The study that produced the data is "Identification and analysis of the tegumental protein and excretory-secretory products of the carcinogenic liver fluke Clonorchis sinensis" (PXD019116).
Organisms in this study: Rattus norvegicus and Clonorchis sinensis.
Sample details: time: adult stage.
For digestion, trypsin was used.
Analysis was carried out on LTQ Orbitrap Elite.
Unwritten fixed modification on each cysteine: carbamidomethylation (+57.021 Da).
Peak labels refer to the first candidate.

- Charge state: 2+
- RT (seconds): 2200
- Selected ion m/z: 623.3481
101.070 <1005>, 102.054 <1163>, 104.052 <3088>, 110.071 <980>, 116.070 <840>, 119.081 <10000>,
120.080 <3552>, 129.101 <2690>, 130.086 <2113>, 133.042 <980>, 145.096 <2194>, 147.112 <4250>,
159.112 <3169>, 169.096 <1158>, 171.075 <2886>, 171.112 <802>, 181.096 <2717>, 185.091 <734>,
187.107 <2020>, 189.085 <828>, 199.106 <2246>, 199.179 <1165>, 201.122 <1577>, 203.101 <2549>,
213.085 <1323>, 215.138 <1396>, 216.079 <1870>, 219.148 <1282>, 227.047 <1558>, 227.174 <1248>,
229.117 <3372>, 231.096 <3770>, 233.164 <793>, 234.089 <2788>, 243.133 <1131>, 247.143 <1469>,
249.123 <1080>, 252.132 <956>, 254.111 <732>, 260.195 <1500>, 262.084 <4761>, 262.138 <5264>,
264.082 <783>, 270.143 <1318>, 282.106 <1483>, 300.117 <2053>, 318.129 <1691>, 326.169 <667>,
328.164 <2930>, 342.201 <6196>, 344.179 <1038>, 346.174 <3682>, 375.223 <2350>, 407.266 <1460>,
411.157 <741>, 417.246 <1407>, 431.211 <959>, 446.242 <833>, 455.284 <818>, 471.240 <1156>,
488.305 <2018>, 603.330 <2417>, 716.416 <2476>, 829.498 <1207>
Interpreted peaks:
| m/z | ion |
|---|---|
| 147.112 | y(1) +K |
| 262.138 | y(2) +D |
| 375.223 | y(3) +L |
| 488.305 | y(4) +L |
| 603.330 | y(5) +D |
| 716.416 | y(6) +L |
| 829.498 | y(7) +I |
| 187.107 | b(2) +VS |
| 129.101 | y(1)-H2O |
| 130.086 | y(1)-NH3 |
| 169.096 | b(2)-H2O |
| 270.143 | b(3)-H2O |
| 159.112 | a(2) |
| 300.117 | int(STE-H2O) |
| 318.129 | int(STE) |
| 326.169 | int(TEI-H2O) |
| 342.201 | int(ILD) |
| 344.179 | int(TEI) |
| 431.211 | int(STEI) |
| 455.284 | int(ILDL) |
| 471.240 | int(EILD) |
| 102.054 | immonium E |
Putative IDs: {"VSTEILDLLDK": "99%"}
Calculated monoisotopic mass: 1244.6864 Da
Precursor mass error: -3.8 ppm
Share of listed intensity explained: 37%
Cleavages seen: 8 of 10
Source protein: 14-3-3 protein epsilon (CSKR_111841, A0A8T1MKP5)
Position in protein: 96-106
Neutral mass: 1244.682 Da
Order not shown by the fragments: V1-S2, T3-E4